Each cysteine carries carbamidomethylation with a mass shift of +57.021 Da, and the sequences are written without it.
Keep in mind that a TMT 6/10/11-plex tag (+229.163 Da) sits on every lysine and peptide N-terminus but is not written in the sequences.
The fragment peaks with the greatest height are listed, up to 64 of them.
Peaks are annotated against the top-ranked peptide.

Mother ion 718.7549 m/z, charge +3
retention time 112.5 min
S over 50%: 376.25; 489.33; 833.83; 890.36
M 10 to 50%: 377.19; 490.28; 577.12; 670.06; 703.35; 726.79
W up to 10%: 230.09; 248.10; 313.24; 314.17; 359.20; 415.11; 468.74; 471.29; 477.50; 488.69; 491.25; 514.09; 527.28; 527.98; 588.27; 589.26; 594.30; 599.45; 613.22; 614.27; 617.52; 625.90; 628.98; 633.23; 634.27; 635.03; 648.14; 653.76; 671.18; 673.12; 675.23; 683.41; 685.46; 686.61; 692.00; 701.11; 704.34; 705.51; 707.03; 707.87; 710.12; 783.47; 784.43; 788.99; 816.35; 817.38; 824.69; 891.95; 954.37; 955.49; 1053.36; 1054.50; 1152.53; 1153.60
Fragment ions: 376.25: y1 +K | 489.33: y2 +L | 588.27: y3 +V | 703.35: y4 +D | 707.87: y11^2 | 954.37: b6 | 1053.36: b7 +V | 527.28: b7^2 | 1152.53: b8 +V | 577.12: b8^2 | 634.27: b9^2 +D | 670.06: b10^2 +A | 726.79: b11^2 +I | 833.83: b13^2 +DV | 890.36: b14^2 +L | 471.29: y2-H2O | 685.46: y4-H2O | 377.19: y1+i | 490.28: y2+i | 589.26: y3+i | 704.34: y4+i | 955.49: b6+i
Match: EFFSTIVVDAIDVLK (prob. 99%)
PTMs: only the fixed ones
Monoisotopic mass: 2153.2390 Da
Error: +1.8 ppm
Share of listed intensity explained: 79%
Cleavages seen: 10 of 14
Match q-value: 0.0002
Organism: Homo sapiens
Measured neutral mass: 2153.243 Da
Order not fixed by the main ion series: E1-S4, T5-I6

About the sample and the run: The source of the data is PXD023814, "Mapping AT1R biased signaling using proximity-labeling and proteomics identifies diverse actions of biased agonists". Biological source: Homo sapiens. Conditions of this sample: material: cells (streptavidin-enriched proximity-labeled proteins); genotype: doxycycline-inducible AT1R-APEX overexpression; extract: biotin-streptavidin enrichment; method: TMT multiplexed labeling, Orbitrap. Enzyme: trypsin. The method of fragmentation was CID. MS2 resolution: low (0.5 m/z tolerance).